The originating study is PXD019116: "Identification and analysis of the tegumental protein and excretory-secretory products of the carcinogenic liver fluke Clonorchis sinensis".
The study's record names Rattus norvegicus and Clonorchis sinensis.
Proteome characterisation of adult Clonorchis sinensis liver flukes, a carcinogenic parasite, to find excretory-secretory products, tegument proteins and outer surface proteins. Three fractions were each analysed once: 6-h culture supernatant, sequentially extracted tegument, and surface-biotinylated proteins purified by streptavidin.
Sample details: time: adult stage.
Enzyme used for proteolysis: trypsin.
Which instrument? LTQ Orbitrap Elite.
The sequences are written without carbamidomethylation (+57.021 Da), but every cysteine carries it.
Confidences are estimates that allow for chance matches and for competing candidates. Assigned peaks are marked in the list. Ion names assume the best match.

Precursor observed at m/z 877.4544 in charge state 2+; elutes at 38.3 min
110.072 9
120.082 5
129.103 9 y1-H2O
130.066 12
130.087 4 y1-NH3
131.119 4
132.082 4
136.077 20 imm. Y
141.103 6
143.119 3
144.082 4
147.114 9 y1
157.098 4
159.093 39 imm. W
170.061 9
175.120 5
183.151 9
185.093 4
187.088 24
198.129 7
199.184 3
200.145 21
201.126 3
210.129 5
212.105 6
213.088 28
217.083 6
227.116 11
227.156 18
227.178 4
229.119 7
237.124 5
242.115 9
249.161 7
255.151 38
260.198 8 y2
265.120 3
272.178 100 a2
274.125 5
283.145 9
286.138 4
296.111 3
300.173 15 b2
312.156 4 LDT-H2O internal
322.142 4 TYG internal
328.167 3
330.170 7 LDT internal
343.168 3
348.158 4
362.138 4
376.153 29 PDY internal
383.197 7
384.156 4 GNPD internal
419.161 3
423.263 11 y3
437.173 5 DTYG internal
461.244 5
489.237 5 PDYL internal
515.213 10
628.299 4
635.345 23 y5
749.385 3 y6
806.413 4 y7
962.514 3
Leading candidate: WILDTYGVGNPDYLK
Chance of being right: 99%
Theoretical neutral mass: 1752.8723 Da; Error: +12.5 ppm; Explained intensity: 46%; Bond coverage: 7 of 14; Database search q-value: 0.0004; Observed mass: 1752.894 Da